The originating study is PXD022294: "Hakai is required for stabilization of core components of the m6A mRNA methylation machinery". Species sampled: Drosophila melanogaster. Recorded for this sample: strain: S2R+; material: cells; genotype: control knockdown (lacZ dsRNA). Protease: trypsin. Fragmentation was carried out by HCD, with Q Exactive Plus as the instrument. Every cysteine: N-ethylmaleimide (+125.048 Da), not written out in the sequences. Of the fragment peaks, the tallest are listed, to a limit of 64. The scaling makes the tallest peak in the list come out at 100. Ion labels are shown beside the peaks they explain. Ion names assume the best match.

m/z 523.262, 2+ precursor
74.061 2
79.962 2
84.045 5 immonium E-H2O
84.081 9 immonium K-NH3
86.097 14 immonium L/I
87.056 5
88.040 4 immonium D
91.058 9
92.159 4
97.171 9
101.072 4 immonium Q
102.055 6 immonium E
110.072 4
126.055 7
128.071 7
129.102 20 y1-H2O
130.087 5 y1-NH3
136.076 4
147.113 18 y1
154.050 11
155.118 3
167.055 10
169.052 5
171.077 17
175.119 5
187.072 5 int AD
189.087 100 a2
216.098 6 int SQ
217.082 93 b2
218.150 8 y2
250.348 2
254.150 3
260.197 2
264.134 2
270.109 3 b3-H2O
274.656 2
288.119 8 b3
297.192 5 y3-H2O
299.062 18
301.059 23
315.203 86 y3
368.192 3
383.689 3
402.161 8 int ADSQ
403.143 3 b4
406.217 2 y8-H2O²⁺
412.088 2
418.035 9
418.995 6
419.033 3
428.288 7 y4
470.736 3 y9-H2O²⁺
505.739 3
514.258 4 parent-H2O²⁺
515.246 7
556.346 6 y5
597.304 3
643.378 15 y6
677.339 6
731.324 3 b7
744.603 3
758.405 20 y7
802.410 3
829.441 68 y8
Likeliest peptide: SEADSQIPAK - near certain
Formula: C43H72N12O18 | Theoretical neutral mass: 1044.5088 Da | Share of listed intensity explained: 72% | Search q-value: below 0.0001 | Neutral mass: 1044.509 Da | Order not fixed by the main ion series: S1-E2